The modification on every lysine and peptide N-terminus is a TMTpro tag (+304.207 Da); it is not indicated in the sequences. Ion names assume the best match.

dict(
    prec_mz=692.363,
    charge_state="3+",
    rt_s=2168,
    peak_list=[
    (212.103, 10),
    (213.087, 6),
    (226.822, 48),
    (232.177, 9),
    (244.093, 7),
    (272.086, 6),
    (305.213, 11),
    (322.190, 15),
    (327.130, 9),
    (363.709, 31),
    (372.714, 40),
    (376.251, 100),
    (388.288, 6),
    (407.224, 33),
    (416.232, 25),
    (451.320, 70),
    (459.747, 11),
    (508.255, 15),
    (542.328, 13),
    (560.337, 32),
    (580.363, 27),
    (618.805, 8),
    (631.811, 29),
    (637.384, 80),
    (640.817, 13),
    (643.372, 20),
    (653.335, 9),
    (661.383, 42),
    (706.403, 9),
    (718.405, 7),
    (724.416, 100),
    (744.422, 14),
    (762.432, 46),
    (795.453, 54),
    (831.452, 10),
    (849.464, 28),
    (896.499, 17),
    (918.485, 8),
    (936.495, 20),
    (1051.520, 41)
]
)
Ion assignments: 451.320 = y1 +K | 580.363 = y2 +E | 637.384 = y3 +G | 724.416 = y4 +S | 795.453 = y5 +A | 896.499 = y6 +T | 376.251 = b1 +A | 560.337 = b3 +PS | 661.383 = b4 +T | 762.432 = b5 +T | 849.464 = b6 +S | 936.495 = b7 +S | 1051.520 = b8 +D | 706.403 = y4-H2O | 542.328 = b3-H2O | 643.372 = b4-H2O | 744.422 = b5-H2O | 831.452 = b6-H2O | 918.485 = b7-H2O | 244.093 = DQ internal | 305.213 = whole tag
Peptide call: APSTTSSDQTASGEK (prob. 0.99)
PTMs: only the fixed ones
Formula: C73[13C]14H145N19[15N]4O34
Theoretical neutral mass: 2074.0675 Da
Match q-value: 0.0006
Residues the ladder does not order: P2-S3

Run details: Proteins were cut into peptides with trypsin. Run on Orbitrap Fusion Lumos.